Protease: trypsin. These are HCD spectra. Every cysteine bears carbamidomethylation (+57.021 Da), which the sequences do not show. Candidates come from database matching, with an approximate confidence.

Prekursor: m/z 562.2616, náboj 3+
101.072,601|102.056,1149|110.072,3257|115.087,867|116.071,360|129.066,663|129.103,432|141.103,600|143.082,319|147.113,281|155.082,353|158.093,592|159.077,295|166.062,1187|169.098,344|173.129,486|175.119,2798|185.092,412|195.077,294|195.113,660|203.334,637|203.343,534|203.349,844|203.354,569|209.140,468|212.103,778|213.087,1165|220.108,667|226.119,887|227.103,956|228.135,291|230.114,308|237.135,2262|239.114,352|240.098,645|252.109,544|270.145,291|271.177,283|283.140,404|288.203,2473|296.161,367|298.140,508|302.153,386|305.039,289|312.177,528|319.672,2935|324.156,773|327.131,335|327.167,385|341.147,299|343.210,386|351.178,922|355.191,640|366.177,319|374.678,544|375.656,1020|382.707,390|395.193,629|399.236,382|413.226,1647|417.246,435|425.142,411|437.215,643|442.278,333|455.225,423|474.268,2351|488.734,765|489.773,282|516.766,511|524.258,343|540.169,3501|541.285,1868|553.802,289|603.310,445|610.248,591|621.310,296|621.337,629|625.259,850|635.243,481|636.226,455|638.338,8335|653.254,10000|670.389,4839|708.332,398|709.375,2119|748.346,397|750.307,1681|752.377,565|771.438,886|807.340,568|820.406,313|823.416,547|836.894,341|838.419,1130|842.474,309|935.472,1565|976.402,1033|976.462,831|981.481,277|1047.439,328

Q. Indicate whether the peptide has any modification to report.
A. Yes. To report: carbamylation on the N-terminus.

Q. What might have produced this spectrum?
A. [Carbamyl]-EDHDLPPEAPQTHR
Probability: 0.99
Not ruled out: none found

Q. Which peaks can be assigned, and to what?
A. Q immonium at 101.07, E immonium at 102.06, H immonium at 110.07, internal AP-CO at 141.10, y1-NH3+ at 158.09, internal AP at 169.10, y1+ at 175.12, internal PP at 195.11, internal QT-H2O at 212.10, internal PQ at 226.12, internal PE at 227.10, internal QT at 230.11, internal TH at 239.11, internal PEA at 298.14, y2+ at 312.18, y5++ at 319.67, internal PPE at 324.16, b5++ at 327.13, internal PQT at 327.17, y6++ at 355.19, internal HDL at 366.18, b6++ at 375.66, internal PPEA at 395.19, y3+ at 413.23, b3+ at 425.14, y9++ at 516.77, y4-NH3+ at 524.26, b4+ at 540.17, y4+ at 541.29, y5-NH3+ at 621.31, a5+ at 625.26, b5-H2O+ at 635.24, y5+ at 638.34, b5+ at 653.25, y6+ at 709.38, y13-NH3++ at 748.35, b6+ at 750.31, y7-H2O+ at 820.41, y7+ at 838.42, y8+ at 935.47, b8+ at 976.40, b9+ at 1047.44

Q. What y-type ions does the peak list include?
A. y1, y2, y3, y4, y5, y6, y7, y8 and y9.

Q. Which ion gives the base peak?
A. The peak at m/z 653.254 belongs to b5+, i.e. the first 5 residues (EDHDL), charge 1+.

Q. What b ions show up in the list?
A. b3, b4, b5, b6, b8 and b9.

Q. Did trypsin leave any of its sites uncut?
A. None.